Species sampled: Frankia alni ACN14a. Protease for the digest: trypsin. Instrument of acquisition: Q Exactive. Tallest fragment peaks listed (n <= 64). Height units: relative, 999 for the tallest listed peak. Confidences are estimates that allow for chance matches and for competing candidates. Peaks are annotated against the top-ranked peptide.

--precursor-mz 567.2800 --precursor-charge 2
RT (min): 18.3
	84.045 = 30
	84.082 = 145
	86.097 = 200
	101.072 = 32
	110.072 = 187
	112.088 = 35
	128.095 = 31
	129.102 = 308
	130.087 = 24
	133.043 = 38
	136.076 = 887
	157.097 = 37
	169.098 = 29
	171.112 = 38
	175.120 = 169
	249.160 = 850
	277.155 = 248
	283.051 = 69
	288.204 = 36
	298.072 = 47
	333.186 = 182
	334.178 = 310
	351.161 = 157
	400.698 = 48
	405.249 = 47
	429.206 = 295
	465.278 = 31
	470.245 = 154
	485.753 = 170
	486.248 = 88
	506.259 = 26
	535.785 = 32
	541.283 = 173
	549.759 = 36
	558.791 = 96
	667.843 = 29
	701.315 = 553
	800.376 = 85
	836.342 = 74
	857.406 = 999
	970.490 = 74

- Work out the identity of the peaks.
  175.120 (y1), 333.186 (y3), 470.245 (y4), 541.283 (y5), 701.315 (y6), 351.161 (y6++), 800.376 (y7), 400.698 (y7++), 857.406 (y8), 429.206 (y8++), 970.490 (y9), 485.753 (y9++), 277.155 (b2), 334.178 (b3), 249.160 (a2), 129.102 (internal GV-CO), 157.097 (internal GV), 171.112 (internal LG), 86.097 (imm. L/I), 110.072 (imm. H), 112.088 (imm. R-NH3), 133.043 (imm. C(cam)), 136.076 (imm. Y)

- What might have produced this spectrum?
  YLGVC[+57.0215]AHGTR, 0.99

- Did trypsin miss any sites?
  No site was missed.